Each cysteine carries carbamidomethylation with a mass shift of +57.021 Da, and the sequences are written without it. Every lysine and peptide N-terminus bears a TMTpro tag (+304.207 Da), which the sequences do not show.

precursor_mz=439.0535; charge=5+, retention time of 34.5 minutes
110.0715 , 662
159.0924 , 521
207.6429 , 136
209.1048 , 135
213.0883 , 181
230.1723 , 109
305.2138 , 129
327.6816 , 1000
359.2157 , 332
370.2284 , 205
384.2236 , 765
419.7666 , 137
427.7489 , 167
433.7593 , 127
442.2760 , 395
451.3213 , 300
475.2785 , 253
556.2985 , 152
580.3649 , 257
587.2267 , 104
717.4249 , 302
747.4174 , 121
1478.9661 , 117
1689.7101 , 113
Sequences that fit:
* HPDLVTLWAHHEK - 99%
Modified residues: only the fixed ones | Precursor mass error: +5.3 ppm | Matched intensity: 84% | Backbone bonds with an ion: 9 of 12 | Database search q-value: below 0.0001 | Taxon: Mus musculus | Measured neutral mass: 2190.231 Da | Residues the ladder does not order: P2-D3, T6-L7, W8-A9
What each peak is: Imm-H at 110.0715, Imm-W at 159.0924, internal-AH at 209.1048, internal-PD at 213.0883, whole tag at 305.2138, b3²⁺ at 327.6816, y3²⁺ at 359.2157, b4²⁺ at 384.2236, y4²⁺ at 427.7489, b5²⁺ at 433.7593, b1 at 442.2760, y1 at 451.3213, b6-H2O²⁺ at 475.2785, y6²⁺ at 556.2985, y2 at 580.3649, y3 at 717.4249

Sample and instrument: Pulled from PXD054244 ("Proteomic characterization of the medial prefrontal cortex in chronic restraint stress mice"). Sample organism: Mus musculus. Sample conditions: material: medial prefrontal cortex. Proteins were cut into peptides with trypsin. Instrument of acquisition: Orbitrap Fusion Lumos.